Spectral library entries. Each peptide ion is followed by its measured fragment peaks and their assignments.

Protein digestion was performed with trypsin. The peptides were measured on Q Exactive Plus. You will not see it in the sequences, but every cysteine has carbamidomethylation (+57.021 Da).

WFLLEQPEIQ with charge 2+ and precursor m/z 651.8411
97.452 | 4.8
101.071 | 8.3 [imm Q]
102.055 | 3.4 [imm E]
110.071 | 12.5
120.080 | 22.6 [imm F]
129.065 | 2.6 [y1-H2O]
129.102 | 11.8
130.049 | 64.7 [y1-NH3]
130.065 | 6.2
130.086 | 3.1
136.075 | 22.6
147.076 | 100.0 [y1]
155.081 | 3.8
157.133 | 3.7
159.091 | 11.3 [imm W]
175.118 | 2.9
185.127 | 6.5
197.127 | 2.6
199.107 | 11.4 [PE-CO internal]
199.180 | 6.2 [LL-CO internal]
201.122 | 3.0
215.138 | 2.3
226.118 | 7.8 [QP internal]
227.102 | 47.6 [PE internal]
227.175 | 7.6 [LL internal]
233.165 | 2.4
234.127 | 2.9
240.097 | 3.1 [EQ-H2O internal]
243.134 | 13.9 [y2-NH3]
258.107 | 9.2 [EQ internal]
260.160 | 41.1 [y2]
263.138 | 3.1
289.132 | 12.4
306.159 | 24.6 [a2]
312.191 | 3.0
334.154 | 33.3 [b2]
334.190 | 2.8
338.135 | 4.0
340.186 | 19.8 [PEI internal]
342.147 | 2.5
355.161 | 3.0 [EQP internal]
356.217 | 2.9 [LLE internal]
371.191 | 9.8 [y3-H2O]
402.216 | 3.3
430.209 | 2.6
445.185 | 7.6
447.238 | 30.5 [b3]
468.243 | 3.8 [y4-H2O]
484.276 | 3.0 [LLEQ internal]
486.254 | 30.5 [y4]
558.266 | 2.5
559.267 | 2.9
560.319 | 8.1 [b4]
576.281 | 2.6
596.299 | 8.1 [y5-H2O]
644.338 | 2.2
671.349 | 2.5 [b5-H2O]
673.330 | 2.7
689.365 | 2.7 [b5]
704.326 | 2.8
758.405 | 2.7
778.424 | 3.4
817.417 | 8.5 [b6]
915.469 | 3.5
Confidence: 0.99

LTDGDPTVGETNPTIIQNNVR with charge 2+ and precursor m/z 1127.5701
171.113 | 2.9 [PT-CO internal]
175.119 | 3.9 [y1]
181.097 | 7.4 [PT-H2O internal]
187.143 | 4.1 [a2]
199.108 | 4.6 [PT internal]
215.139 | 5.5 [b2]
217.081 | 2.1 [TD internal]
274.186 | 2.1 [y2]
280.165 | 7.9 [PTV-H2O internal]
288.081 | 2.4 [DGD internal]
298.176 | 4.6 [PTV internal]
355.197 | 1.2 [PTVG internal]
371.119 | 2.3
387.184 | 2.2 [b4]
388.230 | 3.5 [y3]
389.130 | 9.3 [TDGD internal]
452.212 | 2.3
468.174 | 2.0
470.225 | 1.2
484.197 | 2.6
484.242 | 3.8 [PTVGE internal]
502.213 | 12.8 [b5]
502.275 | 7.3 [y4]
556.263 | 3.3
567.282 | 4.1
585.275 | 3.7
601.281 | 2.3
613.304 | 3.0 [y5-NH3]
630.331 | 24.0 [y5]
650.276 | 1.1
664.294 | 3.0
668.287 | 4.1
681.318 | 3.9
682.307 | 6.3 [b7-H2O]
686.298 | 4.2
699.329 | 6.4
700.315 | 5.4 [b7]
743.416 | 44.2 [y6]
763.361 | 1.9
781.372 | 9.9 [b8-H2O]
799.382 | 12.0 [b8]
856.516 | 7.1
876.963 | 5.6 [y16++]
957.544 | 4.5 [y8]
985.449 | 3.5 [b10]
1010.540 | 2.1
1036.581 | 2.2 [y9-H2O]
1037.582 | 3.4 [y9-NH3]
1054.599 | 72.1 [y9]
1068.491 | 2.0 [b11-H2O]
1086.491 | 1.9 [b11]
1168.641 | 23.9 [y10]
1200.546 | 2.5 [b12]
1269.692 | 33.2 [y11]
1398.732 | 12.2 [y12]
1437.744 | 4.6 [y13-H2O]
1438.736 | 7.4 [y13-NH3]
1455.754 | 100.0 [y13]
1537.803 | 2.0 [y14-NH3]
1554.823 | 18.6 [y14]
1655.870 | 7.0 [y15]
1734.913 | 3.1 [y16-H2O]
1735.886 | 2.2 [y16-NH3]
1752.924 | 27.1 [y16]
Confidence: 0.99

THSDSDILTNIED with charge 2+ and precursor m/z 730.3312
113.396 | 3.6
134.045 | 6.1 [y1]
169.098 | 3.9
175.118 | 3.9
197.129 | 5.5 [LT-H2O internal]
200.139 | 18.1 [NI-CO internal]
215.102 | 13.1
215.139 | 8.0 [LT internal]
216.097 | 29.8 [TN internal]
227.066 | 4.8
228.134 | 5.3 [NI internal]
239.113 | 26.8 [b2]
243.133 | 13.2 [IE internal]
245.076 | 58.7 [y2-H2O]
263.089 | 5.6 [y2]
276.166 | 11.9
284.161 | 7.9
329.181 | 15.9 [LTN internal]
413.204 | 4.3
476.723 | 5.9 [b9-H2O++]
485.729 | 4.7 [b9++]
492.240 | 18.5
643.233 | 44.6 [b6]
708.315 | 13.9
738.297 | 12.9 [b7-H2O]
756.315 | 100.0 [b7]
823.345 | 6.5
851.384 | 6.1 [b8-H2O]
869.398 | 47.0 [b8]
920.391 | 30.5
952.435 | 29.0 [b9-H2O]
970.443 | 14.4 [b9]
1066.484 | 22.7 [b10-H2O]
1084.494 | 44.6 [b10]
1197.572 | 6.6 [b11]
Confidence: 0.99

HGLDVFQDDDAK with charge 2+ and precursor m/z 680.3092
101.071 | 6.0 [imm Q]
102.055 | 5.4
110.071 | 100.0 [imm H]
120.081 | 66.9 [imm F]
129.102 | 29.3 [y1-H2O]
130.065 | 24.9
130.086 | 19.2 [y1-NH3]
136.075 | 22.5
138.066 | 5.3
143.118 | 6.1
147.112 | 35.2 [y1]
159.092 | 27.4
173.129 | 20.6
175.119 | 19.0
176.106 | 8.2
185.165 | 5.9
195.087 | 37.3 [b2]
218.149 | 24.4 [y2]
219.150 | 6.3
256.109 | 7.7
289.191 | 27.9
290.160 | 9.1 [b3-H2O]
308.172 | 6.8 [b3]
317.186 | 10.0
333.176 | 5.8 [y3]
334.140 | 16.6
337.198 | 6.1
385.151 | 5.8
423.200 | 10.7 [b4]
448.199 | 7.4 [y4]
478.714 | 5.8
488.285 | 7.3
609.317 | 9.4
647.337 | 6.5
745.384 | 18.7
802.409 | 6.3
859.358 | 10.0
906.424 | 7.4
926.367 | 20.0
931.456 | 6.0
937.426 | 8.0 [y8]
956.421 | 23.4
962.464 | 6.0
977.486 | 23.0
988.490 | 9.2
1052.434 | 16.7 [y9]
1059.503 | 24.0
1142.469 | 6.8 [b10]
1185.525 | 6.7
1222.554 | 26.8 [y11]
Confidence: 0.99